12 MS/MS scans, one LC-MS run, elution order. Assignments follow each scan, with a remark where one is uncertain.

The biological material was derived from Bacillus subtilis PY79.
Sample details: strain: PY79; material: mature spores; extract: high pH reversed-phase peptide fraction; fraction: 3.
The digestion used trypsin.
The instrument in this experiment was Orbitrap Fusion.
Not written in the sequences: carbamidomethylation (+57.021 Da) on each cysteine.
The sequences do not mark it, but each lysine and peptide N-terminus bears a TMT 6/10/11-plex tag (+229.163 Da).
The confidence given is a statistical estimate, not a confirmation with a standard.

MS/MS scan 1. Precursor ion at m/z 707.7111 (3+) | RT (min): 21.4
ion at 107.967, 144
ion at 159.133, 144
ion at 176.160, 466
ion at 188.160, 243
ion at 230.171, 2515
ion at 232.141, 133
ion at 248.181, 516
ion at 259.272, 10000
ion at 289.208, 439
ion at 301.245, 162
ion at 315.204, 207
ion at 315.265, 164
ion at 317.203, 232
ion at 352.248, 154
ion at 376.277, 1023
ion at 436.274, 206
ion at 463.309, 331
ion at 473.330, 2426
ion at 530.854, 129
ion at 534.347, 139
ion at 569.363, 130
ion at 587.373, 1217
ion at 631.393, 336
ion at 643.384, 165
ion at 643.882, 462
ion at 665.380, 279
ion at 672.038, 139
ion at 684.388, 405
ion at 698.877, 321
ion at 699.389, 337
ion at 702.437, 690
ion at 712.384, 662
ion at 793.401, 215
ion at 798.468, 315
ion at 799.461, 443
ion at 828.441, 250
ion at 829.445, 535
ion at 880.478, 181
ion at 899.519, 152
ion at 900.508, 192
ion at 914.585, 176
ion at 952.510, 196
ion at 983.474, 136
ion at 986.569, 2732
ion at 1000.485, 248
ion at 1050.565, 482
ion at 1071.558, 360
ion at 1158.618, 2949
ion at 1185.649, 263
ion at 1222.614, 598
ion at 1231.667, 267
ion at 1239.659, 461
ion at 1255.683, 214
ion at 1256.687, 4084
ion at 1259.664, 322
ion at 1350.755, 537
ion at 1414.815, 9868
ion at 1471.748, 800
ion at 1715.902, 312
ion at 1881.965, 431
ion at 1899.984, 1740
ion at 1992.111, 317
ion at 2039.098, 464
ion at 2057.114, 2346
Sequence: SM[+15.9949]KNN[+0.9840]GDTPNNPK (prob. 80%) / SM[+15.9949]KN[+0.9840]NGDTPNNPK (prob. 5%)
Peak labels under the best match: cleaved tag = 230.171; a(1) = 289.208; b(1) = 317.203; y(1) = 376.277; y(2) = 473.330; y(3)-H2O = 569.363; y(3) = 587.373; y(4)-NH3 = 684.388; y(5) = 798.468; y(11)^2 = 829.445; y(6) = 899.519; b(5)-CH4SO = 986.569; b(5) = 1050.565; y(8) = 1071.558; b(7)-CH4SO = 1158.618; b(7) = 1222.614; b(8)-CH4SO = 1259.664

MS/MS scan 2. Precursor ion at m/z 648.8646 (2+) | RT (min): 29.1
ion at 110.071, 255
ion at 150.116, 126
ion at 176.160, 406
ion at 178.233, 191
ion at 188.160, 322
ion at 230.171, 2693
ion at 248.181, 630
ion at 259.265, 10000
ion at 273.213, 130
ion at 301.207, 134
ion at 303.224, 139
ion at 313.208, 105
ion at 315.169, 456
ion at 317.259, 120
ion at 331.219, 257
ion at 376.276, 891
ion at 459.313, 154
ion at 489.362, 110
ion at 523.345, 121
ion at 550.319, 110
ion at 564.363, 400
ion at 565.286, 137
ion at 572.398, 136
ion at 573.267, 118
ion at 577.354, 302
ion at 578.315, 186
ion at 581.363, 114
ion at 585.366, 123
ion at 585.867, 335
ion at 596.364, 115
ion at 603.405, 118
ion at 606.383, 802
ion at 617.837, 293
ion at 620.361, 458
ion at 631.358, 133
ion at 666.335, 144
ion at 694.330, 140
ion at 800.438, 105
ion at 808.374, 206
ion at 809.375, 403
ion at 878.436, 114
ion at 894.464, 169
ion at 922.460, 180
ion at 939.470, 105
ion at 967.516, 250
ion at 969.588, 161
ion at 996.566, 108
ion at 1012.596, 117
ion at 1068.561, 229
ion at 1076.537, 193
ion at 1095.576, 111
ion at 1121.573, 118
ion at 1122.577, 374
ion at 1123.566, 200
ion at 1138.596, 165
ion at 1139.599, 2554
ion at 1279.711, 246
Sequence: TAM[+31.9898]ENLK (prob. 40%)
Peak labels: cleaved tag = 230.171; a(1) = 303.224; b(1) = 331.219; y(1) = 376.276; y(2) = 489.362; b(3) = 565.286; y(3) = 603.405; a(4) = 666.335; b(4) = 694.330; b(5) = 808.374

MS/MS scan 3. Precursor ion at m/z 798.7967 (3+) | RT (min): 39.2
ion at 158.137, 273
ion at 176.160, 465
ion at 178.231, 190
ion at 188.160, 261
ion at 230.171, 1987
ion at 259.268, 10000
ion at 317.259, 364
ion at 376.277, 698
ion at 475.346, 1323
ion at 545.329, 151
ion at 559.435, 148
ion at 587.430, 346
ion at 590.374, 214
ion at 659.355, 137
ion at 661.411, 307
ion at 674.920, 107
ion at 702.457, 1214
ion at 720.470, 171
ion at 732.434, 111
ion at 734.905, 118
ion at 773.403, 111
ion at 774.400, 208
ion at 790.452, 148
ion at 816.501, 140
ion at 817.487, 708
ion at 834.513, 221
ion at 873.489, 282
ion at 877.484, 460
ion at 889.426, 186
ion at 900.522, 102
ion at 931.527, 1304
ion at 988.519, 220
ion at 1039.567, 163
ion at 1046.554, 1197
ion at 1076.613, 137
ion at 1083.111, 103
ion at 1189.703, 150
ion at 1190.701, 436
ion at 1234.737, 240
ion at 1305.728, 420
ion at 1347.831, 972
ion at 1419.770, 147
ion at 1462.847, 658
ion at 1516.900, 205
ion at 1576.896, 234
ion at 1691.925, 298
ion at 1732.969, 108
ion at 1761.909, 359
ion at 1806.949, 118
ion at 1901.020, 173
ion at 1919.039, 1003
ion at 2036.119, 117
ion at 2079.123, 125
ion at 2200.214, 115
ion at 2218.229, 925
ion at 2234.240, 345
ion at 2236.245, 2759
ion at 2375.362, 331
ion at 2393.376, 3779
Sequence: KDN[+0.9840]NDIKSEADVK via the M+1 peak (prob. 60%) / KDNN[+0.9840]DIKSEADVK via the M+1 peak (prob. 30%)
Peak labels under the best match: cleaved tag = 230.171; y(1) = 376.277; y(2) = 475.346; a(1) = 559.435; b(1) = 587.430; y(3) = 590.374; y(4) = 661.411; b(2) = 702.457; y(5) = 790.452; b(3) = 817.487; y(6) = 877.484; b(4) = 931.527; b(5) = 1046.554; y(7) = 1234.737; y(8) = 1347.831; y(9) = 1462.847; b(7) = 1516.900; y(10) = 1576.896; y(11) = 1691.925; b(9) = 1732.969; y(12) = 1806.949; b(11)-H2O = 1901.020; b(11) = 1919.039; parent = 2393.376

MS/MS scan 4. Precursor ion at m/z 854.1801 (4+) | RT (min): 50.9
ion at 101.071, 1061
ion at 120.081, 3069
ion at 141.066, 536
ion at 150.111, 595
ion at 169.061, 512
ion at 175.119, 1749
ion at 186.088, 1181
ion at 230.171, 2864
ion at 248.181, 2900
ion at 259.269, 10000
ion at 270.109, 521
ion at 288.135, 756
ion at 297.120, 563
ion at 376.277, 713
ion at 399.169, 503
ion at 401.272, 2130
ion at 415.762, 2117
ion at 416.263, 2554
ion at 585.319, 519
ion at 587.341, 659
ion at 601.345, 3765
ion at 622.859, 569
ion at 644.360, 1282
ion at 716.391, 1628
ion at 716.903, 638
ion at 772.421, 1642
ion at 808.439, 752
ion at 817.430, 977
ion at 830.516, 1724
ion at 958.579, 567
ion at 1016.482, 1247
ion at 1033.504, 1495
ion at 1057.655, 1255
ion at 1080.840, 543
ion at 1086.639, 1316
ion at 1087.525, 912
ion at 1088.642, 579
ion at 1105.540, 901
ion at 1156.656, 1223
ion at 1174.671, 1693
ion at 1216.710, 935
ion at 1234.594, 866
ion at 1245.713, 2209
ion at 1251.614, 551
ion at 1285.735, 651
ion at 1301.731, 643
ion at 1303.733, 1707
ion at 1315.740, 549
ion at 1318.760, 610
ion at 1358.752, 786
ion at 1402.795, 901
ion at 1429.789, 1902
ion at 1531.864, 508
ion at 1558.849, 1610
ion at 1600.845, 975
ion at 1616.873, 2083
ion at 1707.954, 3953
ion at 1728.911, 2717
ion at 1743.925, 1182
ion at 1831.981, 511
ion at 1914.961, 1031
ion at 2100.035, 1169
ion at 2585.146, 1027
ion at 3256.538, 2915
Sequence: KQN[+0.9840]QQSASGQGQFGTEFASETNVQQVR (prob. 50%) / KQ[+0.9840]NQQSASGQGQFGTEFASETNVQQVR (prob. 5%)
Peak labels under the best match: imm. Q = 101.071; imm. F = 120.081; y(1) = 175.119; cleaved tag = 230.171; b(3)^2 = 415.762; b(6)^2 = 587.341; b(7)^2 = 622.859; b(3) = 830.516; b(4) = 958.579; y(19)-NH3^2 = 1033.504; b(5) = 1086.639; b(6)-NH3 = 1156.656; b(13)-NH3 = 1831.981

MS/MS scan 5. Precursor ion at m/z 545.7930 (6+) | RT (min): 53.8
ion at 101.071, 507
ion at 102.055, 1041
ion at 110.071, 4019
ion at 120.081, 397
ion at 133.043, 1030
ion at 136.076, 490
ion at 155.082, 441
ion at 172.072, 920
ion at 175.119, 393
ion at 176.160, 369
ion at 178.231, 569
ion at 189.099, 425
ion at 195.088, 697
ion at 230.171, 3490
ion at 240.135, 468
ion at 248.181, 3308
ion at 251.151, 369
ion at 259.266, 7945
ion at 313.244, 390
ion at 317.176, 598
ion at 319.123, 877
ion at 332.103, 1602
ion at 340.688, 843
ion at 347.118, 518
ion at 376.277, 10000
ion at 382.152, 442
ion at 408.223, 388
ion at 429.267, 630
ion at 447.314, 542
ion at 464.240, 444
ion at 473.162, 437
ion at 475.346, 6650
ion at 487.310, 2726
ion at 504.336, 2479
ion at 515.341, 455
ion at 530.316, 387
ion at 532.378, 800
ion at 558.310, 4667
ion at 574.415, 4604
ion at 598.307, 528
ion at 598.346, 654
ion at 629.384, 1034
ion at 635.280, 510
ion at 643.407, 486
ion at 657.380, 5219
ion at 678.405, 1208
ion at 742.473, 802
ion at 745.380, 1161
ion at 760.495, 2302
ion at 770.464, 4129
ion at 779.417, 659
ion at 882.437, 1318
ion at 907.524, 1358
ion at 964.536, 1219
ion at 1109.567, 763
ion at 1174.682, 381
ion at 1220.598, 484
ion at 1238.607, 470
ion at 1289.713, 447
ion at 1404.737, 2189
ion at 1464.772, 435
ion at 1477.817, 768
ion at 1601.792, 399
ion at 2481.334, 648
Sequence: no peptide assigned

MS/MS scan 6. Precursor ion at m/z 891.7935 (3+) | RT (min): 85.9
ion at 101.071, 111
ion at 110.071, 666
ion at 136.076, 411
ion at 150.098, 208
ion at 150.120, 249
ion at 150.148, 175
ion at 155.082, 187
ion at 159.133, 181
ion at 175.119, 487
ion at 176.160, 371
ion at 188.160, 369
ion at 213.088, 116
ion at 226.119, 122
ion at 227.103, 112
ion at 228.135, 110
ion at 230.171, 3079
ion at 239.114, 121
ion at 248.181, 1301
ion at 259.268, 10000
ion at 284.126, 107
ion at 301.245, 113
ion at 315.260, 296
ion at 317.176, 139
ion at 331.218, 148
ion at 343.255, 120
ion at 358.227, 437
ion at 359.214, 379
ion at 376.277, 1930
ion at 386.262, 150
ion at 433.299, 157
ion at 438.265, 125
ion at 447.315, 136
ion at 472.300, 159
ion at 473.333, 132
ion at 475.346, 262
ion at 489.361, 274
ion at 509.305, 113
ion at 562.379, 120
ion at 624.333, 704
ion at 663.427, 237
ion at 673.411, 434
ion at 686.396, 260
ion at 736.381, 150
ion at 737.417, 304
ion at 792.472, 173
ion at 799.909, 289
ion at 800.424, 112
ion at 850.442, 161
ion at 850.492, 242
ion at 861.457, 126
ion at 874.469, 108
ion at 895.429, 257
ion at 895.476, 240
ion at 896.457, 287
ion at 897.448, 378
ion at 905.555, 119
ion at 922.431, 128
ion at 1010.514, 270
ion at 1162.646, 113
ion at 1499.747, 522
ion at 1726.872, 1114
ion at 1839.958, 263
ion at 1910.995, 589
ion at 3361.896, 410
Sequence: HAADLCIN[+0.9840]GN[+0.9840]TIQEIETSVK (prob. 70%) / HAADLCIN[+0.9840]GNTIQEIETSVK via the M+1 peak (prob. 15%)
Peak labels under the best match: imm. Q = 101.071; imm. H = 110.071; cleaved tag = 230.171; y(1) = 376.277; b(2) = 438.265; y(2) = 475.346; b(3) = 509.305; y(3) = 562.379; b(4) = 624.333; y(4) = 663.427; b(5) = 737.417; y(5) = 792.472; b(6) = 897.448; y(6) = 905.555; y(8) = 1162.646

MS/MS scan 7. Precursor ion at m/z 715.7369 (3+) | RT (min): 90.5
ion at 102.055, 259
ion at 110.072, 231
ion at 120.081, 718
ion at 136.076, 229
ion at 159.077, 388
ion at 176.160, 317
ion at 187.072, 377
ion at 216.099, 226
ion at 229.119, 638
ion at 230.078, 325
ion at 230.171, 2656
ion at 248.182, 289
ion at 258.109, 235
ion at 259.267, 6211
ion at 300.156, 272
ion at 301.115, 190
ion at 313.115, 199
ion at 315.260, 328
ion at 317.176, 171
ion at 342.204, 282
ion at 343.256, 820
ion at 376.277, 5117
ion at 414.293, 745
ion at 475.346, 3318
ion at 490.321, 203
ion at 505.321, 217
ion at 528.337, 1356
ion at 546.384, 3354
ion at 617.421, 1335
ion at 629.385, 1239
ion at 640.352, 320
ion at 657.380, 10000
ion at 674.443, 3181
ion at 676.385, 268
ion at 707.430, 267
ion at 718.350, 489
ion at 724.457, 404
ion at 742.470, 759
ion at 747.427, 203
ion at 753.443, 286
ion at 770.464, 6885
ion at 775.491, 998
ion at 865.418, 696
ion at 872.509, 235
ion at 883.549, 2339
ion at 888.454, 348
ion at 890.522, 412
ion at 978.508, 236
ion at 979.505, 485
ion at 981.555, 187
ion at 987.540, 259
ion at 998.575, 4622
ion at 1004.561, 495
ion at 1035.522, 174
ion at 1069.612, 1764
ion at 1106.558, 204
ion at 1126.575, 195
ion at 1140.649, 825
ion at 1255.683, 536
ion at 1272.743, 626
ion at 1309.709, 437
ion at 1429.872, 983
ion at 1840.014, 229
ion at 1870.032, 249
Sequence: LANEILDAANN[+0.9840]TGAAVK via the M+1 peak (prob. 60%) / LANEILDAAN[+0.9840]NTGAAVK via the M+1 peak (prob. 25%)
Peak labels under the best match: imm. E = 102.055; int TG = 159.077; int DA = 187.072; int LD = 229.119; int NN[+0.9840] = 230.078; cleaved tag = 230.171; int DAA = 258.109; int LDA = 300.156; int ANN[+0.9840] = 301.115; a(1) = 315.260; int ILD = 342.204; b(1) = 343.256; y(1) = 376.277; b(2) = 414.293; y(2) = 475.346; b(3) = 528.337; y(3) = 546.384; y(4) = 617.421; a(4) = 629.385; b(4)-NH3 = 640.352; b(4) = 657.380; y(5) = 674.443; a(5) = 742.470; b(5)-NH3 = 753.443; b(5) = 770.464; y(6) = 775.491; y(7)-H2O = 872.509; b(6) = 883.549; y(7) = 890.522; b(7)-NH3 = 981.555; y(8)-NH3 = 987.540; b(7) = 998.575; y(8) = 1004.561; b(8) = 1069.612; b(9) = 1140.649

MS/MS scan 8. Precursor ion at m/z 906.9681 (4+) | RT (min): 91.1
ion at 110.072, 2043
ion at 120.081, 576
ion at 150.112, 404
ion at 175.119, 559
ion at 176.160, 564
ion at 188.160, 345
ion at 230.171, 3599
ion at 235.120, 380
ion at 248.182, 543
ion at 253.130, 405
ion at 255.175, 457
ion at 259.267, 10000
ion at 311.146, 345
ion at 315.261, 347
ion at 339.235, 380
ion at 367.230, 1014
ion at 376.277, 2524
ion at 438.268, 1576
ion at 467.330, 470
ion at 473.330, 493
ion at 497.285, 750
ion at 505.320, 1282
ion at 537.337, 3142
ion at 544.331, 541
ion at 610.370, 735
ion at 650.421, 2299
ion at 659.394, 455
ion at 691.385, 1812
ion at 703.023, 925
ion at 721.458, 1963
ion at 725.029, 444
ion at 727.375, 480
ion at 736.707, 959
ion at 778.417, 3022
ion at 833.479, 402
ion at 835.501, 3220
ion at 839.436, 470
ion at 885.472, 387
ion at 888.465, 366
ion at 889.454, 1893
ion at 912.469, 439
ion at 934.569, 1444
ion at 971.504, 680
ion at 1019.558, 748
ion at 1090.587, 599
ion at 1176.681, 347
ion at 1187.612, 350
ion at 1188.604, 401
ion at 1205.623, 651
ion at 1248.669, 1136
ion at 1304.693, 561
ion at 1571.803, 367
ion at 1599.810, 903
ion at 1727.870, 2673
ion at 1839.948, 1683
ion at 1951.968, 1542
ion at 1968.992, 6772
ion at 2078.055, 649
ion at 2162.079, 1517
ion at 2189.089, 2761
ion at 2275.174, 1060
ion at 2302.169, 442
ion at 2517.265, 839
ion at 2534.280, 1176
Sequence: not identified

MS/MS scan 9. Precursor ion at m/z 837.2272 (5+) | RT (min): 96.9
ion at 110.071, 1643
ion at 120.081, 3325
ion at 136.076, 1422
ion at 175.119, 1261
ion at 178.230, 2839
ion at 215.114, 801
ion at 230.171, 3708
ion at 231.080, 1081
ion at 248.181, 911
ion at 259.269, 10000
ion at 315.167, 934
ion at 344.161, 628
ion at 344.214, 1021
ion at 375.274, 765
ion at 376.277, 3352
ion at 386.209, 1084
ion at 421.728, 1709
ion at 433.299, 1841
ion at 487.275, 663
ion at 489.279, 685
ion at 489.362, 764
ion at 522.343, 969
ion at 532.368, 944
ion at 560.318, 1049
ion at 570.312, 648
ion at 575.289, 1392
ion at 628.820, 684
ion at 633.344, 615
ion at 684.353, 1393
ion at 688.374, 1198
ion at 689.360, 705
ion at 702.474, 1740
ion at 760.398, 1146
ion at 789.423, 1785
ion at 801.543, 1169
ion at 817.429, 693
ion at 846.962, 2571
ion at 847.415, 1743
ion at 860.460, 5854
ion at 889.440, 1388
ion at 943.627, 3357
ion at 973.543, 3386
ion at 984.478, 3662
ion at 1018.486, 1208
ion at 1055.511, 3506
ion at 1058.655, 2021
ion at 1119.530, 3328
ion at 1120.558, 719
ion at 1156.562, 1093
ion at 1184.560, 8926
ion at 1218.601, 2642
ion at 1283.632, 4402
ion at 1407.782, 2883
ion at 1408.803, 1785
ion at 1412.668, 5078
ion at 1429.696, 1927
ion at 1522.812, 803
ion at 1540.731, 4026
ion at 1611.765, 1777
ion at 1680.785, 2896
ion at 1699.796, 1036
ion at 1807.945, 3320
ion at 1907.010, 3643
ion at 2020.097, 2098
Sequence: NPENYHAEVEQASFGTGVLVDGLDFSDDKLLQGR via the M+3 peak (prob. 99%)
Peak labels: imm. H = 110.071; imm. F = 120.081; imm. Y = 136.076; y(1) = 175.119; y(2)-NH3 = 215.114; cleaved tag = 230.171; int GTGV = 315.167; b(1) = 344.214; b(3) = 570.312; b(4) = 684.353; y(13)^2 = 846.962; b(5) = 847.415; y(6) = 943.627; b(6) = 984.478; b(7) = 1055.511; y(7) = 1058.655; a(8) = 1156.562; b(8) = 1184.560; b(9) = 1283.632; y(10) = 1407.782; b(10) = 1412.668; y(11) = 1522.812; b(11) = 1540.731; b(12) = 1611.765; b(13)-H2O = 1680.785; y(14) = 1807.945; y(15) = 1907.010; y(16) = 2020.097

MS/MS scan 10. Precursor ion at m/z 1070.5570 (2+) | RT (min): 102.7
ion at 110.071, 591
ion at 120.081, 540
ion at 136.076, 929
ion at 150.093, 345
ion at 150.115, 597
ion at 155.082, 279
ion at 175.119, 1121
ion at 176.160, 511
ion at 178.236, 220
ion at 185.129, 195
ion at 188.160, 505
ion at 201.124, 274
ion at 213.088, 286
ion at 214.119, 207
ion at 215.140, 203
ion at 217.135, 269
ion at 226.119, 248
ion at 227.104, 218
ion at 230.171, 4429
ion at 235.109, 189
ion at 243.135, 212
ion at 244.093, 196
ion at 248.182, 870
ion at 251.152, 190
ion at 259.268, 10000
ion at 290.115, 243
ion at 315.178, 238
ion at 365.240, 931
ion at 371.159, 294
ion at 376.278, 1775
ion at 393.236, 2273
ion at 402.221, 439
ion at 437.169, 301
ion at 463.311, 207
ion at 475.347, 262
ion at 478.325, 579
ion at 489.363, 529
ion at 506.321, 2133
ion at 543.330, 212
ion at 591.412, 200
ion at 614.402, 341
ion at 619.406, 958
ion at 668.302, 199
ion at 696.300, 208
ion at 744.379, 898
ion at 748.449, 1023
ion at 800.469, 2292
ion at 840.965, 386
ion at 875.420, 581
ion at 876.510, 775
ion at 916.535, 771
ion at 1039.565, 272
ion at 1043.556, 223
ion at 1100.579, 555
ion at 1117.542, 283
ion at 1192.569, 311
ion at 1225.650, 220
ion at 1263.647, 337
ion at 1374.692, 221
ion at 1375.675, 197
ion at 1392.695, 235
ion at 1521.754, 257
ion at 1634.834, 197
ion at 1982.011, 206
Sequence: YLIEQ[+0.9840]YGGADGELAAALR (prob. 60%) / YLIEQYGGADGELAAALR via the M+1 peak (prob. 25%)
Peak labels under the best match: imm. Y = 136.076; y(1) = 175.119; int AAA = 214.119; cleaved tag = 230.171; int GAD = 244.093; a(1) = 365.240; b(1) = 393.236; a(2) = 478.325; b(2) = 506.321; a(3) = 591.412; y(6) = 614.402; b(3) = 619.406; b(4) = 748.449; y(8) = 800.469; y(11) = 1043.556; y(12) = 1100.579; b(9) = 1225.650; y(13) = 1263.647; y(14) = 1392.695

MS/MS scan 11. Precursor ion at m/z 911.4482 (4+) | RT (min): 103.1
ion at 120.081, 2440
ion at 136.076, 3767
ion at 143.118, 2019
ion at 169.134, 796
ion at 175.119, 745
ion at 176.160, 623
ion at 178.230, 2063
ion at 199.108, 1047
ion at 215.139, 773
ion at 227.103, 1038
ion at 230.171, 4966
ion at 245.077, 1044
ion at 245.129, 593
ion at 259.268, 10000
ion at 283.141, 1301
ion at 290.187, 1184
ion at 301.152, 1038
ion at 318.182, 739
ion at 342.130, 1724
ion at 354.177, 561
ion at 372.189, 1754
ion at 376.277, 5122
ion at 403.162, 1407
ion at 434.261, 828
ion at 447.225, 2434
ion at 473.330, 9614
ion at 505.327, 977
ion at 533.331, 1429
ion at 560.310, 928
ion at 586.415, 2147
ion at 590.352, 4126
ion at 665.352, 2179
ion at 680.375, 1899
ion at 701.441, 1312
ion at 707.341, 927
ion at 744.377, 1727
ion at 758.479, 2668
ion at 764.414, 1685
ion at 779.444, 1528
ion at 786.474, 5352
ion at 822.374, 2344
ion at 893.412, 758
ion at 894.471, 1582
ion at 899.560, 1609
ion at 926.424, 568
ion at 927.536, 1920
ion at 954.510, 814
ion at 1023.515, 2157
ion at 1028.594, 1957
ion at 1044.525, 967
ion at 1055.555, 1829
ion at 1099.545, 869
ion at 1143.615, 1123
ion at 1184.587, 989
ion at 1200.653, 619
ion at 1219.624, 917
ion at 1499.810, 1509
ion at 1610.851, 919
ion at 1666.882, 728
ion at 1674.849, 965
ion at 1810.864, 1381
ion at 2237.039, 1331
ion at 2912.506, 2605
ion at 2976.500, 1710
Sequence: EEALEWGVFPGDMIVPHFEFTVM[+15.9949]NNEK via the M+3 peak (prob. 10%) / EEALEWGVFPGDM[+15.9949]IVPHFEFTVMN[+0.9840]NEK via the M+2 peak (prob. 5%) / EEALEWGVFPGDM[+15.9949]IVPHFEFTVMNN[+0.9840]EK via the M+2 peak (prob. 5%)
Peak labels under the best match: imm. F = 120.081; cleaved tag = 230.171; y(1) = 376.277; y(2) = 505.327; b(7) = 1044.525

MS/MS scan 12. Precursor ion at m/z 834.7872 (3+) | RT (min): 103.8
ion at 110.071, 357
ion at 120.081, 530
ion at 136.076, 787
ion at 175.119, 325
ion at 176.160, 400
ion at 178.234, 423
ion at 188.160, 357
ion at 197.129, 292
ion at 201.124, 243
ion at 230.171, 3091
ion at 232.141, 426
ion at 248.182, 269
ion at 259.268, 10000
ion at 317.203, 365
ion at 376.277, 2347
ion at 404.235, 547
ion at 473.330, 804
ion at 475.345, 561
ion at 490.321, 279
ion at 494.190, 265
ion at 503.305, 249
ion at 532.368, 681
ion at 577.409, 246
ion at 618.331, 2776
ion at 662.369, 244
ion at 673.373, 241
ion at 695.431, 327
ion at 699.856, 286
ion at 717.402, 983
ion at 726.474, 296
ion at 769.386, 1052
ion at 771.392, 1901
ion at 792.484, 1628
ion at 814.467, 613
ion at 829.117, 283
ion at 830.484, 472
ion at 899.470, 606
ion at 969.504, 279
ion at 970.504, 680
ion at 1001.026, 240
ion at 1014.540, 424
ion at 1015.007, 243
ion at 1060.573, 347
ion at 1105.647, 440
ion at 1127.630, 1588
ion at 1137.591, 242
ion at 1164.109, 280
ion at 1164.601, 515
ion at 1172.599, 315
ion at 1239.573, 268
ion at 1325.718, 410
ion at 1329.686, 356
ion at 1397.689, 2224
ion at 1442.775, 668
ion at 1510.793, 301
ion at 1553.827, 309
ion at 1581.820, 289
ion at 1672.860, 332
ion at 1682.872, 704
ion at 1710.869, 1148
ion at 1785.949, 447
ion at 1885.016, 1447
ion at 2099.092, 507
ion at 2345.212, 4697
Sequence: SSVDVLTELSDIAEPYGVK and a sodium ion in place of a proton (+21.982 Da), position not fixed by the fragments (prob. 90%)
Peak labels: imm. Y = 136.076; cleaved tag = 230.171; b(1) = 317.203; y(1) = 376.277; b(2) = 404.235; y(2) = 475.345; b(3) = 503.305; y(3) = 532.368; b(4) = 618.331; y(4) = 695.431; b(5) = 717.402; y(5) = 792.484; parent-NH3^3 = 829.117; b(6) = 830.484; b(8) = 1060.573; y(8) = 1105.647; y(10) = 1329.686; b(11) = 1397.689; y(11) = 1442.775; b(12) = 1510.793; a(13) = 1553.827; b(13) = 1581.820; y(13) = 1672.860; a(14) = 1682.872; b(14) = 1710.869; y(14) = 1785.949; y(15) = 1885.016